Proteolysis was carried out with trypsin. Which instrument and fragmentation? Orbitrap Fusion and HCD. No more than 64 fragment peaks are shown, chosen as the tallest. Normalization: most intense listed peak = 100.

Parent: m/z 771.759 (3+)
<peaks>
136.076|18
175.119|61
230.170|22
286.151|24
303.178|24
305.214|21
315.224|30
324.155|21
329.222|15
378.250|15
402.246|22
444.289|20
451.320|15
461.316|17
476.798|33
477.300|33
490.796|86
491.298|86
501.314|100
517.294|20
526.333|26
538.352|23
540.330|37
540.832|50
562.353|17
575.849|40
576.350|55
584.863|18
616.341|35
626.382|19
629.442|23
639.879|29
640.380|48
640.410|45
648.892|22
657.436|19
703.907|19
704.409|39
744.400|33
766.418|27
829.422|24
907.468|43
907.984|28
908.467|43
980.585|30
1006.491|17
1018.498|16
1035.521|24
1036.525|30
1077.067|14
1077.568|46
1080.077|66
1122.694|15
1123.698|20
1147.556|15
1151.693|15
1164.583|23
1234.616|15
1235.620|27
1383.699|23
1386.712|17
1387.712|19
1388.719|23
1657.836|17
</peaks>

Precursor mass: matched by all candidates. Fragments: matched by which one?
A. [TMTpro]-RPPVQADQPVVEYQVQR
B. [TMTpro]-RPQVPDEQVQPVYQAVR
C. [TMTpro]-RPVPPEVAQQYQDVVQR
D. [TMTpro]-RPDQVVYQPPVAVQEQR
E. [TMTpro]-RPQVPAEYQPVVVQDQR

Option: C; peptide: [TMTpro]-RPVPPEVAQQYQDVVQR. Matching the b and y ions to the spectrum gives 5 for A, 2 for B, 18 for C, 3 for D and 5 for E.

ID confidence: 0.99
Ion assignments:
y1	175.119
y2	303.178
y3	402.246
y4	501.314
y5	616.341
y6	744.400
y7	907.468
y8	1035.521
y10	1234.616
b1	461.316
b3	657.436
b3^2+	329.222
b6	980.585
b6^2+	490.796
b7^2+	540.330
b8^2+	575.849
b9^2+	639.879
b10^2+	703.907
y2-NH3	286.151
y8-NH3	1018.498
b3-NH3	640.410
a3	629.442
internal-PPE	324.155
imm(Y)	136.076
cleaved tag	305.214
b6^2+ M+1	491.298
b8^2+ M+1	576.350
y7 M+1	908.467
y8 M+1	1036.525